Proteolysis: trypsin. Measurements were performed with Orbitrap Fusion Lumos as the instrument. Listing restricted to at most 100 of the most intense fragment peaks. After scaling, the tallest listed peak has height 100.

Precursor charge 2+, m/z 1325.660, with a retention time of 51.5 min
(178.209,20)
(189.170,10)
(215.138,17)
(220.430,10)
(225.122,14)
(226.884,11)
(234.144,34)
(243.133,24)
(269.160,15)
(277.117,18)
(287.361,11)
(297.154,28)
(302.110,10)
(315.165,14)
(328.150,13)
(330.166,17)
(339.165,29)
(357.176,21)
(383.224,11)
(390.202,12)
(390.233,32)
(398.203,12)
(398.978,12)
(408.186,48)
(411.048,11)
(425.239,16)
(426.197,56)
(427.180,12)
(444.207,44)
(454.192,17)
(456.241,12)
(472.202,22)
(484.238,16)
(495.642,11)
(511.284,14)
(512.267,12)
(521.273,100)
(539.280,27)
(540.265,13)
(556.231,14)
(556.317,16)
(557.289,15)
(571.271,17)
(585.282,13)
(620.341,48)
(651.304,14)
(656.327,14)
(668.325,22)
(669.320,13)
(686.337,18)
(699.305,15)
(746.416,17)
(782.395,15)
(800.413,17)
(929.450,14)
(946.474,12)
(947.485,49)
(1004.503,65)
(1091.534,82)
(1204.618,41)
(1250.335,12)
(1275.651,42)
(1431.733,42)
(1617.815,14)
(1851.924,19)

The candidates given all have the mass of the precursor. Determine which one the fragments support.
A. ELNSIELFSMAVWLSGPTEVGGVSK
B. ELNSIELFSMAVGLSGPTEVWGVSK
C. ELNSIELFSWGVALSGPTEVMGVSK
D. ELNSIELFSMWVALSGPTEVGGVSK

ELNSIELFSWGVALSGPTEVMGVSK, choice C.

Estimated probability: 90%
Fragment ions:
y_2 +SK: 234.144
y_4 +GV: 390.233
y_5 +M: 521.273
y_6 +V: 620.341
y_9 +PTE: 947.485
y_10 +G: 1004.503
y_11 +S: 1091.534
y_12 +L: 1204.618
y_13 +A: 1275.651
y_15 +GV: 1431.733
y_16 +W: 1617.815
y_18 +FS: 1851.924
b_2 +EL: 243.133
b_3 +N: 357.176
b_4 +S: 444.207
b_5 +I: 557.289
b_6 +E: 686.337
y_16-H2O++: 800.413
b_2-H2O: 225.122
b_3-H2O: 339.165
b_4-H2O: 426.197
b_4-NH3: 427.180
b_5-H2O: 539.280
b_5-NH3: 540.265
b_6-H2O: 668.325
b_7-NH3: 782.395
b_8-NH3: 929.450
a_2: 215.138
internal-LNS-H2O: 297.154
internal-LNS: 315.165
internal-PTE: 328.150
internal-SIE: 330.166
internal-ELF: 390.202